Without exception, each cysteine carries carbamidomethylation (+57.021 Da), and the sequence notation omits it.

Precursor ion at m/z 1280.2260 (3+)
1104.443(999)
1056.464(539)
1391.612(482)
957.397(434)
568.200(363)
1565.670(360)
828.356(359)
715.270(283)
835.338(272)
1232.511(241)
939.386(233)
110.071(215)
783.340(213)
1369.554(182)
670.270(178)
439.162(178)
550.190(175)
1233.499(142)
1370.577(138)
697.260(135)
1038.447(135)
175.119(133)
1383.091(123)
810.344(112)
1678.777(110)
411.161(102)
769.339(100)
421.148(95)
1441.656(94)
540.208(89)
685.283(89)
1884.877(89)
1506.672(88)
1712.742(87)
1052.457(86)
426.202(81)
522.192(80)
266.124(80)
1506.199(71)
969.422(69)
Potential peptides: {"EGDHEFLEVPEAQEDVEATFPVHQPGN(+0.98)YSCSYR with an M+1 precursor": 0.90}
Modified residues: deamidation on N27
Chemical formula: C167H237N43O60S
Calculated mass: 3836.6537 Da
Share of listed intensity explained: 87%
Protein: Alpha-1B-glycoprotein (A1BG, P04217)
Species: Homo sapiens
Explained peaks:
1104.443(999) [y9]
1056.464(539) [b9]
1391.612(482) [y24²⁺]
957.397(434) [b8]
568.200(363) [b5]
1565.670(360) [y13]
828.356(359) [b7]
715.270(283) [b6]
835.338(272) [y6]
1232.511(241) [y10]
939.386(233) [b8-H2O]
110.071(215) [imm. H]
783.340(213) [y13²⁺]
1369.554(182) [y11]
670.270(178) [int PEAQED]
439.162(178) [b4]
550.190(175) [b5-H2O]
1233.499(142) [?]
1370.577(138) [?]
697.260(135) [b6-H2O]
1038.447(135) [b9-H2O]
175.119(133) [y1]
1383.091(123) [y24-NH3²⁺]
810.344(112) [b7-H2O]
1678.777(110) [?]
411.161(102) [a4]
769.339(100) [?]
421.148(95) [b4-H2O]
1441.656(94) [?]
540.208(89) [a5]
685.283(89) [y11²⁺]
1884.877(89) [?]
1506.672(88) [?]
1712.742(87) [y14]
1052.457(86) [?]
426.202(81) [int PEAQ]
522.192(80) [?]
266.124(80) [int HQ]
1506.199(71) [?]
969.422(69) [?]

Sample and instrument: In terms of species, the sample is from Homo sapiens. The sample: material: urine; method: Orbitrap Exploris 480, FAIMS 3 compensation voltages, 180 min gradient. Protein digestion was performed with trypsin. The experiment used HCD for fragmentation.